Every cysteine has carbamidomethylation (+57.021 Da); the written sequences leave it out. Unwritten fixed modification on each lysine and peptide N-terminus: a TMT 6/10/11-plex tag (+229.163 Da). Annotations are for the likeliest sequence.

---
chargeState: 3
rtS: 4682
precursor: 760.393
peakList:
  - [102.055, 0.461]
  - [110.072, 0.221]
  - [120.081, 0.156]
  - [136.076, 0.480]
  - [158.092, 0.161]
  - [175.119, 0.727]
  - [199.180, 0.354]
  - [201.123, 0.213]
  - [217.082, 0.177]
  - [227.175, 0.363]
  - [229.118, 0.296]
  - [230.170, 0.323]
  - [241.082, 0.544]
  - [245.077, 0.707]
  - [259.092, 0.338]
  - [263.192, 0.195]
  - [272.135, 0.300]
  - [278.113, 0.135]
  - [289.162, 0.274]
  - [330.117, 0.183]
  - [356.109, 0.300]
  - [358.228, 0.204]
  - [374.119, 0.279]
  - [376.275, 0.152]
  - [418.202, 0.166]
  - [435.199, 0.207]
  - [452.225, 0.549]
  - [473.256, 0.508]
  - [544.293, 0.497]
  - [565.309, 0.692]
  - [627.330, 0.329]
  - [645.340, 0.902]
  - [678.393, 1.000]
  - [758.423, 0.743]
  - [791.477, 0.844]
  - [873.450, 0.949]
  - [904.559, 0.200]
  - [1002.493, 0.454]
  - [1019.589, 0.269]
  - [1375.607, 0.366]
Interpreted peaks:
y5 678.393
b6 873.450
b4 645.340
y6 791.477
b5 758.423
y1 175.119
internal DE 245.077
y4 565.309
y3 452.225
internal EE-H2O 241.082
b2 473.256
b3 544.293
imm. Y 136.076
imm. E 102.055
b7 1002.493
b10 1375.607
internal II 227.175
internal II-CO 199.180
internal EE 259.092
b4-H2O 627.330
cleaved tag 230.170
y2-NH3 272.135
internal DEE-H2O 356.109
internal LD 229.118
internal DEE 374.119
y2 289.162
y8 1019.589
internal LD-CO 201.123
y3-NH3 435.199
b1 358.228
y7 904.559
internal DE-CO 217.082
y1-NH3 158.092
internal YN 278.113
Suggested sequence: QDATLDEEEDIIIIYNR
Probability: 90%
Alternatives: none close
Modified residues: only the fixed ones
Formula: C96[13C]4H160N23[15N]O36
Matched intensity: 93%
Protein match: Heparan sulfate 2-O-sulfotransferase 1 (Hs2st1, Q8R3H7)
Protein positions: 64-80
Residues whose order the peaks leave open: none

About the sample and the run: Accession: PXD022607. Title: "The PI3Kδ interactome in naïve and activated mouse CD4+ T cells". Material from Mus musculus was analysed. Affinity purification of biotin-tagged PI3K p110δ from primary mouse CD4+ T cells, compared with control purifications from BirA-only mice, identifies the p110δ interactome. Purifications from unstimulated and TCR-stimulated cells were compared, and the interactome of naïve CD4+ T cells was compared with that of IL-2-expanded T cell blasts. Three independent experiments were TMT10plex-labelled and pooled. The sample: material: CD4+ T cell blasts; extract: streptavidin affinity purification; mixed: p110δ-AviTag vs control pull-down, unstimulated vs TCR-stimulated. Enzyme used for proteolysis: trypsin. Fragmentation by HCD; spectra measured on Q Exactive Plus.